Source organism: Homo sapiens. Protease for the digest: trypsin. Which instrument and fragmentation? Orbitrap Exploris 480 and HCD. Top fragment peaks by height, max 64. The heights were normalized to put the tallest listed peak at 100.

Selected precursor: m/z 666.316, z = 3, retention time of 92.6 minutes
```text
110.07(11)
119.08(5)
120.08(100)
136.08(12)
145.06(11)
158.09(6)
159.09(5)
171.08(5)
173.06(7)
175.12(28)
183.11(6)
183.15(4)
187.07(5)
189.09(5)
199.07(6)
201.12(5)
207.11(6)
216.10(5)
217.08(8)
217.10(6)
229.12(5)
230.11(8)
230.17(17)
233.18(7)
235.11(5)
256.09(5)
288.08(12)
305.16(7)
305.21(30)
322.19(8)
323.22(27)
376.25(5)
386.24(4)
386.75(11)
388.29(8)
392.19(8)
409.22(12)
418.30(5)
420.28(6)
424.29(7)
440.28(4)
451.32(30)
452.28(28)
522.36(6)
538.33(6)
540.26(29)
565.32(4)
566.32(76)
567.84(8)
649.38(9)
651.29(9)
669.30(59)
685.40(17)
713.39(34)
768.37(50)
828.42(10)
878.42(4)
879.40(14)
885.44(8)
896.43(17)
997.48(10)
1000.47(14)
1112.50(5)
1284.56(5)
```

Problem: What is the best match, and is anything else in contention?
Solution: (tmtpro)-FNFN(deam)GDTQVEMSFR
Confidence: confident, 99%

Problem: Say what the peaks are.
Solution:
120.08  imm F
566.32  b_2
669.30  y_5
768.37  y_6
713.39  b_3
305.21  whole tag
540.26  y_4
175.12  y_1
452.28  b_1
685.40  a_3
896.43  y_7
1000.47  b_6
879.40  y_7-NH3
409.22  y_3
288.08  N(deam)GD internal
145.06  N(deam)G-CO internal
997.48  y_8
828.42  b_4
651.29  y_5-H2O
322.19  y_2
392.19  y_3-NH3
230.11  TQ internal
217.08  DT internal
885.44  b_5
173.06  N(deam)G internal
305.16  y_2-NH3
424.29  a_1
538.33  a_2
158.09  y_1-NH3
207.11  SF-CO internal
199.07  DT-H2O internal
217.10  SF-H2O internal
229.12  VE internal
201.12  VE-CO internal
189.09  DT-CO internal
1112.50  y_9
235.11  SF internal
1284.56  y_11
878.42  y_7-H2O

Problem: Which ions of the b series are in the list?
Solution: b1, b2, b3, b4, b5 and b6.

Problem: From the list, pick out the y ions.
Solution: y1, y2, y3, y4, y5, y6, y7, y8, y9 and y11.

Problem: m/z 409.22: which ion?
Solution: m/z 409.22 is assigned as y_3, that is, the last 3 residues (SFR), charge 1+.